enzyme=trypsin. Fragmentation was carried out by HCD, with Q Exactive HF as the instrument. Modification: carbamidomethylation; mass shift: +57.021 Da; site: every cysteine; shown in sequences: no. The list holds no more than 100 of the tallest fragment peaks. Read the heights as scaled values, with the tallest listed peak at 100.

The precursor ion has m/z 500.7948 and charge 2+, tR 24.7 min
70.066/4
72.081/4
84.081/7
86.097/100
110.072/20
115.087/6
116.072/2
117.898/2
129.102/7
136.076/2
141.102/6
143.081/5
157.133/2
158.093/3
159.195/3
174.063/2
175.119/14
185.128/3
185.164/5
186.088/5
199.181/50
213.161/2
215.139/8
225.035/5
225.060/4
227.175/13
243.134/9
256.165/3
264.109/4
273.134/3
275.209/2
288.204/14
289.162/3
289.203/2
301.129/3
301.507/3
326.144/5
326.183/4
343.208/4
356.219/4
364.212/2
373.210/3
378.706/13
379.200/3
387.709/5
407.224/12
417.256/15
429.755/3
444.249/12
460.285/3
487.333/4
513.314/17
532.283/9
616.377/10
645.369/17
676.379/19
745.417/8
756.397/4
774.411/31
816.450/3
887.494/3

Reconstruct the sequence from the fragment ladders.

Precursor m/z 500.7948, charge 2+, neutral mass 999.575 Da.

y-ion ladder, read starting at the C-terminus, from H2O plus a proton (19.018):
y1 175.119: +156.101 = R
y2 289.162: +114.043 = N
y3 417.256: +128.094 = K
y4 532.283: +115.027 = D
y5 645.369: +113.086 = L/I
y6 774.411: +129.042 = E
y7 887.494: +113.083 = L/I
Beyond the last y ion, up to the whole peptide (MH+): 113.09 = L/I

Take a proton (1.007) as the start and read the b series from the N-terminus:
b2 227.175: +226.168 = a gap consistent with L/I + L/I
b3 356.219: +129.044 = E

Sequence matched: IIELDKNR (theoretical mass 999.571 Da). The masses do not tell L from I, so that choice is not read from the ladders.

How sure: 0.99
Explained peaks: 175.119 (y1) | 289.162 (y2) | 417.256 (y3) | 532.283 (y4) | 645.369 (y5) | 774.411 (y6) | 387.709 (y6(2+)) | 887.494 (y7) | 444.249 (y7(2+)) | 227.175 (b2) | 356.219 (b3) | 158.093 (y1-17) | 756.397 (y6-18) | 378.706 (y6-18(2+)) | 199.181 (a2) | 215.139 (internal-IE-28) | 243.134 (internal-IE) | 84.081 (imm K-17) | 86.097 (imm L/I)